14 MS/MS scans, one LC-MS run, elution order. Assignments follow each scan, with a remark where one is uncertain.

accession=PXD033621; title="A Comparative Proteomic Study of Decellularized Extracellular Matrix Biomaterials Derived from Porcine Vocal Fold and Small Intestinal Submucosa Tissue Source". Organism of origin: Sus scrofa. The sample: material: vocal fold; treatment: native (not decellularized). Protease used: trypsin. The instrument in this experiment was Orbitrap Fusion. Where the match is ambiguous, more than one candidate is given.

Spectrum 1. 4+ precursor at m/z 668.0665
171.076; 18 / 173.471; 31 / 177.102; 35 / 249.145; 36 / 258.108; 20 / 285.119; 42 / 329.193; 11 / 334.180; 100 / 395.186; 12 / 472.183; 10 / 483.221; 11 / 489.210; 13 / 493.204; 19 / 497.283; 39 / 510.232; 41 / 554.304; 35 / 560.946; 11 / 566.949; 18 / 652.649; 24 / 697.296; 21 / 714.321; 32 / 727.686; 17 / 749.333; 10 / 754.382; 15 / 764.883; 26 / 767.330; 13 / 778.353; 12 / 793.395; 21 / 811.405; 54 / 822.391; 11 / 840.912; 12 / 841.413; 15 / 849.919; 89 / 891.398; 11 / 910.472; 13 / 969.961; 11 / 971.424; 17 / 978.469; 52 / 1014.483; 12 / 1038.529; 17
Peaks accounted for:
- y3 +GPR, 329.193
- y5 +PA, 497.283
- y5²⁺, 249.145
- y6 +G, 554.304
- y7²⁺ +P[+15.9949], 334.180
- y8 +S, 754.382
- y9 +G, 811.405
- y10 +V, 910.472
- y12 +GA, 1038.529
- y17²⁺, 764.883
- y18²⁺ +G, 793.395
- y19²⁺ +P[+15.9949], 849.919
- y19³⁺, 566.949
- y22²⁺ +P[+15.9949]GS, 978.469
- y22³⁺, 652.649
- y25³⁺ +PGA, 727.686
- y28³⁺ +P[+15.9949]GN, 822.391
- b5, 489.210
- b8 +PGA, 714.321
- b11 +P[+15.9949]GS, 971.424
- y19-H2O²⁺, 840.912
- y19-NH3²⁺, 841.413
- y22-NH3²⁺, 969.961
- b5-NH3, 472.183
- b8-NH3, 697.296
- a2, 177.102
- internal P[+15.9949]G, 171.076
- internal P[+15.9949]GS, 258.108
- internal P[+15.9949]GN, 285.119
- internal PGAP[+15.9949]GS, 483.221
- internal P[+15.9949]GNPGA, 510.232
Possible peptides:
  GFP[+15.9949]GNPGAP[+15.9949]GSP[+15.9949]GPAGHQGAVGSP[+15.9949]GPAGPR (0.35)
Measured neutral mass: 2668.237 Da

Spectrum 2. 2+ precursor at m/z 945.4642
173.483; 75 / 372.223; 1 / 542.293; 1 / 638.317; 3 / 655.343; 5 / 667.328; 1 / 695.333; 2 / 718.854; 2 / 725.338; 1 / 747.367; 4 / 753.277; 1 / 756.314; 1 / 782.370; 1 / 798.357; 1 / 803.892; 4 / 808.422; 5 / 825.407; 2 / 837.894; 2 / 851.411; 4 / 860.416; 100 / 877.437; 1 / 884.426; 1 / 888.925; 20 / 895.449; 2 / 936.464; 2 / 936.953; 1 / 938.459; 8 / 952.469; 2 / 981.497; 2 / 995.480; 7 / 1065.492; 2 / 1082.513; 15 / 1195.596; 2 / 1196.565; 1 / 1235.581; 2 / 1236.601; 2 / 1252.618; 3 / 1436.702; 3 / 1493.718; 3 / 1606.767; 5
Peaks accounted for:
- y4, 372.223
- y6 +P[+15.9949]G, 542.293
- y7 +P[+15.9949], 655.343
- y9 +P[+15.9949]G, 825.407
- y10 +P[+15.9949], 938.459
- y11 +G, 995.480
- y12 +S, 1082.513
- y13 +I, 1195.596
- y14 +G, 1252.618
- y16 +PS, 1436.702
- y16²⁺, 718.854
- y17 +G, 1493.718
- y17²⁺, 747.367
- y18 +P[+15.9949], 1606.767
- y18²⁺, 803.892
- y19²⁺ +P[+15.9949], 860.416
- y20²⁺ +G, 888.925
- b7, 638.317
- b8 +G, 695.333
- b9 +I, 808.422
- b10 +S, 895.449
- b11 +G, 952.469
- b14 +P[+15.9949]P[+15.9949]G, 1235.581
- y12-NH3, 1065.492
- y19-H2O²⁺, 851.411
- b10-H2O, 877.437
- p-H2O²⁺, 936.464
- p-NH3²⁺, 936.953
Possible peptides:
  IGP[+15.9949]P[+15.9949]GPSGISGP[+15.9949]P[+15.9949]GP[+15.9949]P[+15.9949]GPAGK (0.75)
Measured neutral mass: 1888.914 Da

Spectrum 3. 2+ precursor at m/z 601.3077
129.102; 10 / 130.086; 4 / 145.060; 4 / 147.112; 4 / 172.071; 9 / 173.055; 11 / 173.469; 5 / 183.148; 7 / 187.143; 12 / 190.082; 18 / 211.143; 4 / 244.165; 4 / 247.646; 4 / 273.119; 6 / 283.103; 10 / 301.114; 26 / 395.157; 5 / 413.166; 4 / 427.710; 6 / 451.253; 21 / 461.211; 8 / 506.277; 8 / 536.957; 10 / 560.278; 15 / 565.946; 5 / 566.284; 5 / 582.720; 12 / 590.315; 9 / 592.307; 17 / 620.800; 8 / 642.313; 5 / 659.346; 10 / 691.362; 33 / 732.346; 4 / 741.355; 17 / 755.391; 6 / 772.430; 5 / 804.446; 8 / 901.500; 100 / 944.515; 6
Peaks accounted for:
- y1 +K, 147.112
- y5, 590.315
- y6 +T, 691.362
- y7 +I, 804.446
- y8 +P, 901.500
- y8²⁺, 451.253
- b2 +N[+0.9840]G, 173.055
- b3 +Q, 301.114
- y1-H2O, 129.102
- y1-NH3, 130.086
- y9-H2O²⁺, 506.277
- b3-H2O, 283.103
- a2, 145.060
- a3, 273.119
- p-H2O²⁺, 592.307
- internal PI-CO, 183.148
- internal PI, 211.143
- internal PITSEN, 642.313
Possible peptides:
  N[+0.9840]GQPITSENIK (0.95)
Measured neutral mass: 1200.601 Da

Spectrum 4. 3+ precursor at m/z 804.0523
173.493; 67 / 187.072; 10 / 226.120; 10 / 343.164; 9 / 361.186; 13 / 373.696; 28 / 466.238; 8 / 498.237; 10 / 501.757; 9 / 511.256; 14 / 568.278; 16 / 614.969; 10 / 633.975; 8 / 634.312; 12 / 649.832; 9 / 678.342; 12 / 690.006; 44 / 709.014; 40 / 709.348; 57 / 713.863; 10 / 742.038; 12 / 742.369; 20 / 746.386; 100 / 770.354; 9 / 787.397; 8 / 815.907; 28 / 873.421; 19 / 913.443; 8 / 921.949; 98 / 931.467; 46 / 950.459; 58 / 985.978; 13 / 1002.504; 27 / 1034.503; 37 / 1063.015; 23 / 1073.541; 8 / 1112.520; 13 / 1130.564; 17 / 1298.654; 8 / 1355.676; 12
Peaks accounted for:
- y20²⁺, 1112.520
- b8²⁺, 498.237
Possible peptides:
  K[+58.0055]RPDEVPDAGPM[+15.9949]KTNSTNNHK (0.25)
Measured neutral mass: 2409.135 Da

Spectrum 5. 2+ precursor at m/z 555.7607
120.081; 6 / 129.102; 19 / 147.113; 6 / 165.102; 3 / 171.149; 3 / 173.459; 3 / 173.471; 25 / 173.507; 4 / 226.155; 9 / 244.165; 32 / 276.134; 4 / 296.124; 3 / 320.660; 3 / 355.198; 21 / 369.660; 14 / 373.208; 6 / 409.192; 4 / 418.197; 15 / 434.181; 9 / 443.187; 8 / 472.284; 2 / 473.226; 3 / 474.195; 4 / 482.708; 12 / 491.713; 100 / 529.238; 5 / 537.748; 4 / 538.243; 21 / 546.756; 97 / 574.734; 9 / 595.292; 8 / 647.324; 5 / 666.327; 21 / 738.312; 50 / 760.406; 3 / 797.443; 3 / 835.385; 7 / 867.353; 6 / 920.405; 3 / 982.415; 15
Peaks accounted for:
- y1 +K, 147.113
- y2 +P, 244.165
- y3 +E, 373.208
- y7, 835.385
- y7²⁺, 418.197
- b2 +FQ, 276.134
- b6, 738.312
- b7 +E, 867.353
- y1-H2O, 129.102
- y2-H2O, 226.155
- y3-H2O, 355.198
- y7-H2O²⁺, 409.192
- y8-H2O²⁺, 473.226
- p-H2O²⁺, 546.756
- immonium F, 120.081
Possible peptides:
  FQPLVDEPK with a calcium ion in place of two protons (+37.947 Da); the site is not settled (0.90)
Measured neutral mass: 1109.507 Da

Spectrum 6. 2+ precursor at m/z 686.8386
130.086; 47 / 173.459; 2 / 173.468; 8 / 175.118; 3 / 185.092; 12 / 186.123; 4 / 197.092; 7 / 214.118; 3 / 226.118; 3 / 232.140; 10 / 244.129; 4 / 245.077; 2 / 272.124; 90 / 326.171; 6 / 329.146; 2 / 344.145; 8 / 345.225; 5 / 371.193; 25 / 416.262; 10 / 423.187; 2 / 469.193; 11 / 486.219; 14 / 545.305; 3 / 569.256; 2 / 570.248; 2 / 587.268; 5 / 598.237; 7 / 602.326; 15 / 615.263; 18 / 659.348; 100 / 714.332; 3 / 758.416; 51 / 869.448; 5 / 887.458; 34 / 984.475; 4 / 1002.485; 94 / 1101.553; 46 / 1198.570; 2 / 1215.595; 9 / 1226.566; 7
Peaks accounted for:
- y1 +R, 175.118
- y2 +G, 232.140
- y3 +L, 345.225
- b3 +LEQ, 371.193
- b4 +D, 486.219
- b5 +E, 615.263
- b10, 1198.570
- y8-H2O, 984.475
- b4-NH3, 469.193
- b5-NH3, 598.237
- a5, 587.268
- internal DE, 245.077
Possible peptides:
  LEQDEEQRLGR (0.55)
Measured neutral mass: 1371.663 Da

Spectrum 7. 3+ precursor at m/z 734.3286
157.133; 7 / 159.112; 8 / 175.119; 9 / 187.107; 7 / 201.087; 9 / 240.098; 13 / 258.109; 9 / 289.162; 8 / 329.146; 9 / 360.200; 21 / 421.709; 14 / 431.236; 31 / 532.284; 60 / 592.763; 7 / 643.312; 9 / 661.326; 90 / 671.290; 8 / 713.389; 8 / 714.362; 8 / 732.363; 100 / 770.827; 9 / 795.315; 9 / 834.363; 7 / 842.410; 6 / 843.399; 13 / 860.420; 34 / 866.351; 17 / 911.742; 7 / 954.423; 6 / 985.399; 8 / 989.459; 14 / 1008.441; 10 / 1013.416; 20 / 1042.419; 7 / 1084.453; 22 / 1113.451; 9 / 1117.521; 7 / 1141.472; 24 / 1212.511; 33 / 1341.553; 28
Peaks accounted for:
- y1 +R, 175.119
- y2 +N, 289.162
- y3 +A, 360.200
- y4 +A, 431.236
- y5 +T, 532.284
- y6 +E, 661.326
- y7 +A, 732.363
- y8 +Q, 860.420
- y9 +E, 989.459
- y11 +GA, 1117.521
- b2 +VS, 187.107
- b6, 795.315
- b7 +A, 866.351
- b8 +F, 1013.416
- b9 +A, 1084.453
- b10 +G, 1141.472
- b11 +A, 1212.511
- b12 +E, 1341.553
- b14²⁺ +QA, 770.827
- y6-H2O, 643.312
- y8-H2O, 842.410
- y8-NH3, 843.399
- y8-H2O²⁺, 421.709
- a2, 159.112
- internal AE, 201.087
- internal EQ-H2O, 240.098
- internal EQ, 258.109
- internal AEQ, 329.146
Possible peptides:
  VSC[+58.0055]FYHAFAGAEQAETAANR (0.99)
Measured neutral mass: 2199.964 Da

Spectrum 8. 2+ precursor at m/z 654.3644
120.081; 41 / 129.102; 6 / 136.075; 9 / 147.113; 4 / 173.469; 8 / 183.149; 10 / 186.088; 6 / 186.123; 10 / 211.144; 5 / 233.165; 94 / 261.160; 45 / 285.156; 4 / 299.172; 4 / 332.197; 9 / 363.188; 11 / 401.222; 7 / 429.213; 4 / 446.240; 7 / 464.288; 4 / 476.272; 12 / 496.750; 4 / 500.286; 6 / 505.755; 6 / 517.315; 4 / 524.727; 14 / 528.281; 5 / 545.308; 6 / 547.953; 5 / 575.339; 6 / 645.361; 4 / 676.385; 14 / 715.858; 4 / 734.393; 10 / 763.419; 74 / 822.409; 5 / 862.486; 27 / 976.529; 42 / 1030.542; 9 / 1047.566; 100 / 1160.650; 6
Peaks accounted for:
- y1 +K, 147.113
- y3 +TS[+27.9949], 363.188
- y4 +L, 476.272
- y5 +V, 575.339
- y6 +T, 676.385
- y7 +S, 763.419
- y8 +V, 862.486
- y9 +N, 976.529
- y10 +A, 1047.566
- y11 +L, 1160.650
- b2 +FL, 261.160
- b3 +A, 332.197
- b4 +N, 446.240
- b5 +V, 545.308
- y1-H2O, 129.102
- y10-NH3, 1030.542
- b4-NH3, 429.213
- b5-NH3, 528.281
- a2, 233.165
- a5, 517.315
- p-H2O²⁺, 645.361
- internal AN, 186.088
- internal ANV, 285.156
- internal LAN, 299.172
- immonium F, 120.081
Possible peptides:
  FLANVSTVLTS[+27.9949]K (0.80)
  FLANVSTVLT[+27.9949]SK (0.10)
Measured neutral mass: 1306.714 Da

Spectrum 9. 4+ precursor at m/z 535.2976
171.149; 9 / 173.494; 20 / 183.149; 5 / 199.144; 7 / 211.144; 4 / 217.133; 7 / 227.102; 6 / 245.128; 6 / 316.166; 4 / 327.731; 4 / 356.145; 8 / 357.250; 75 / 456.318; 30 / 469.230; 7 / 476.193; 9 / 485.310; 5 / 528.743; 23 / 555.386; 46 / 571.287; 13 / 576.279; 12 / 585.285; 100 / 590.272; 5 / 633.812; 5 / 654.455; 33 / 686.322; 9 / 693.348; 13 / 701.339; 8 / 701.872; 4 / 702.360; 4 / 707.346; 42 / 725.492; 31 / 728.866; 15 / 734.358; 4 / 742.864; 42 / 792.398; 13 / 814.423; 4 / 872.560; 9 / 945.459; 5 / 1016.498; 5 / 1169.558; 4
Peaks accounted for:
- y3 +PLK, 357.250
- y4 +V, 456.318
- y5 +V, 555.386
- y6 +V, 654.455
- y6²⁺, 327.731
- y7 +A, 725.492
- y8 +F, 872.560
- y9²⁺ +P, 485.310
- b4, 476.193
- b6 +PK, 701.339
- b9²⁺ +PEE, 528.743
- b10 +L, 1169.558
- b10²⁺, 585.285
- b11²⁺ +P, 633.812
- b12²⁺ +F, 707.346
- b13²⁺ +A, 742.864
- b14²⁺ +V, 792.398
- b10-H2O²⁺, 576.279
- internal VV-CO, 171.149
- internal LP-CO, 183.149
- internal VV, 199.144
- internal LP, 211.144
- internal PF-CO, 217.133
- internal PE, 227.102
- internal PF, 245.128
- internal PFA, 316.166
- internal PEE, 356.145
- internal PEEL, 469.230
Possible peptides:
  GRTC[+58.0055]PKPEELPFAVVVPLK (0.99)
Measured neutral mass: 2137.161 Da

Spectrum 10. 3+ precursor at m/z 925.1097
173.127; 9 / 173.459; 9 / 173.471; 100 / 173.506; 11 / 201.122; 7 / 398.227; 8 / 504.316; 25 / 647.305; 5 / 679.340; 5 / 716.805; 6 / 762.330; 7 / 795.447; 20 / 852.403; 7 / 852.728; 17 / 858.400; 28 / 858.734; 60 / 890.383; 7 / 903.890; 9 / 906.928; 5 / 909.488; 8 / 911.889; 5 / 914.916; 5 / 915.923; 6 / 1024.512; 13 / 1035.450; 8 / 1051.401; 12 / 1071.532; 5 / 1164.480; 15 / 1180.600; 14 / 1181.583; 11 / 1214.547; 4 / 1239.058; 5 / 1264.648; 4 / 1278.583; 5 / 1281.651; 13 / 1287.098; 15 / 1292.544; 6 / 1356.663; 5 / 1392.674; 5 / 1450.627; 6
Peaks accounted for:
- y4, 504.316
- y7 +PGH, 795.447
- y7²⁺, 398.227
- y8 +N, 909.488
- y9 +D, 1024.512
- y11 +GV, 1180.600
- y12 +T, 1281.651
- y23²⁺, 1287.098
- y23³⁺, 858.400
- b2 +VT, 201.122
- y13-NH3, 1392.674
- y23-NH3²⁺, 1278.583
- a2, 173.127
- y23³⁺+i, 858.734
Possible peptides:
  VTPN[+0.9840]GYTLDQC[+58.0055]IQTGVDNPGHPFIK (0.65)
  VTPNGYTLDQ[+0.9840]C[+58.0055]IQTGVDNPGHPFIK (0.15)
  VTPNGYTLDQC[+58.0055]IQ[+0.9840]TGVDNPGHPFIK (0.10)
Measured neutral mass: 2772.307 Da

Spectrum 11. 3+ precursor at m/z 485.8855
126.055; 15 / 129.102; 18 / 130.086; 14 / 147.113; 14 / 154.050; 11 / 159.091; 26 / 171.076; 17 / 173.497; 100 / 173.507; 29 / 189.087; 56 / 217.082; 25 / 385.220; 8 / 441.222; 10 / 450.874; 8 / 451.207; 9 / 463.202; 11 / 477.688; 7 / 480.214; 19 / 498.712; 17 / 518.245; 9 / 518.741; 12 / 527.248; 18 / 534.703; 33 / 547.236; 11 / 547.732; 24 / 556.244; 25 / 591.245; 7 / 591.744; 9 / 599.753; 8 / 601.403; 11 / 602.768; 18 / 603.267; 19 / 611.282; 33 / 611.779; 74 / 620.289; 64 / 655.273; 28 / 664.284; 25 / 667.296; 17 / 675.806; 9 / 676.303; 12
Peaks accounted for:
- y1 +K, 147.113
- y5, 655.273
- y7²⁺ +LL, 441.222
- y9²⁺ +GD, 527.248
- y10²⁺ +W, 620.289
- b2 +SE, 217.082
- y1-H2O, 129.102
- y1-NH3, 130.086
- y9-H2O²⁺, 518.245
- y9-NH3²⁺, 518.741
- y10-H2O²⁺, 611.282
- y10-NH3²⁺, 611.779
- y11-H2O²⁺, 675.806
- y11-NH3²⁺, 676.303
- a2, 189.087
- p-NH3³⁺, 480.214
- immonium W, 159.091
Possible peptides:
  SEWGDLLNDLQK + a calcium ion in place of two protons (+37.947 Da) (site open) (0.40)
Measured neutral mass: 1454.635 Da

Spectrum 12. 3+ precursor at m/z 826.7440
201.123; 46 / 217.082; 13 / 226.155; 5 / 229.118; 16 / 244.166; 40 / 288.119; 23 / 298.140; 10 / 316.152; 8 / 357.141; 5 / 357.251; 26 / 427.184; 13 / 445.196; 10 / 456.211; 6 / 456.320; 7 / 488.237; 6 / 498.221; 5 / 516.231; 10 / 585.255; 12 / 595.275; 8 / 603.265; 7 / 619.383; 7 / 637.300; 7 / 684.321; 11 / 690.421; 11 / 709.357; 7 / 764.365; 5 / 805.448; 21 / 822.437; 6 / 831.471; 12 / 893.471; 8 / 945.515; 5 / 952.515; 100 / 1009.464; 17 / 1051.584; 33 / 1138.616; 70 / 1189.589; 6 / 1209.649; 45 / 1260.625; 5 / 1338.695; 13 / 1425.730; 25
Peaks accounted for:
- y8, 831.471
- y9 +N, 945.515
- y11 +DE, 1189.589
- y12 +A, 1260.625
Possible peptides:
  VSN[+0.9840]GAGTMTVSLVADENPFAQGALK (0.60)
Measured neutral mass: 2477.210 Da

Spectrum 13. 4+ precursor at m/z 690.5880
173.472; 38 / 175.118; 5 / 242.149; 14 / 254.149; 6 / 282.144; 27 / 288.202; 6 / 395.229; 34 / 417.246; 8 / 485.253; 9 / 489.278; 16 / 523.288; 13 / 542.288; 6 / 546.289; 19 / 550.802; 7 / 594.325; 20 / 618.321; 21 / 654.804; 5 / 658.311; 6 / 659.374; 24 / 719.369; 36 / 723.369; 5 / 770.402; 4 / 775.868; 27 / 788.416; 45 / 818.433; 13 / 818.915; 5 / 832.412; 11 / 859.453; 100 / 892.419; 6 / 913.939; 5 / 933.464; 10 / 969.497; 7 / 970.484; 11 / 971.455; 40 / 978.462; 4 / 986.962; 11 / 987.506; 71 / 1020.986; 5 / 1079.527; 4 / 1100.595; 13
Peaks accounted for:
- y1 +R, 175.118
- y2 +L, 288.202
- y4 +NS, 489.278
- y5 +E, 618.321
- y6 +T, 719.369
- y7 +V, 818.433
- y8 +D, 933.464
- y17²⁺, 986.962
Possible peptides:
  GTETTLALPIASDLELYDVTENSLR + a calcium ion in place of two protons (+37.947 Da) (site open) (0.40)
Measured neutral mass: 2758.323 Da

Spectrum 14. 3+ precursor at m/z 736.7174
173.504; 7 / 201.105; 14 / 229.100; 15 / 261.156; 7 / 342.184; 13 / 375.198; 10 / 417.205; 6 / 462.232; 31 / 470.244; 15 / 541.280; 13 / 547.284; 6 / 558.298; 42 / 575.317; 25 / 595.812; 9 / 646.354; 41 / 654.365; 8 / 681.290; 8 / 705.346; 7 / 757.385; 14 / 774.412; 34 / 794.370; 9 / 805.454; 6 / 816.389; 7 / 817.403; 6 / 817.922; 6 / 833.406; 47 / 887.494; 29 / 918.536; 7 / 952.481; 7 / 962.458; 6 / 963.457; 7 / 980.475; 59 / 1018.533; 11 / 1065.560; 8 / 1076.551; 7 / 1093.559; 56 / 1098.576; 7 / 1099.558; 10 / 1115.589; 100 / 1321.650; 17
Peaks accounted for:
- y2 +NK, 261.156
- y3 +N, 375.198
- y4 +S, 462.232
- y5 +I, 575.317
- y6 +A, 646.354
- y7 +Q, 774.412
- y8 +L, 887.494
- y9 +M, 1018.533
- y10 +P, 1115.589
- y10²⁺, 558.298
- b5, 705.346
- b6 +Q, 833.406
- b6²⁺, 417.205
- b7 +F, 980.475
- b8 +L, 1093.559
- b8²⁺, 547.284
- b9²⁺ +P, 595.812
- b10 +M, 1321.650
- y7-NH3, 757.385
- b7-H2O, 962.458
- a7, 952.481
- a8, 1065.560
- internal PM-CO, 201.105
- internal PM, 229.100
- internal LPM, 342.184
- internal PMLQ, 470.244
- internal PMLQA, 541.280
- internal PMLQAI, 654.365
- b7-H2O+i, 963.457
Possible peptides:
  K[+58.0055]IEFEQFLPMLQAISNNK (0.70)
Measured neutral mass: 2207.130 Da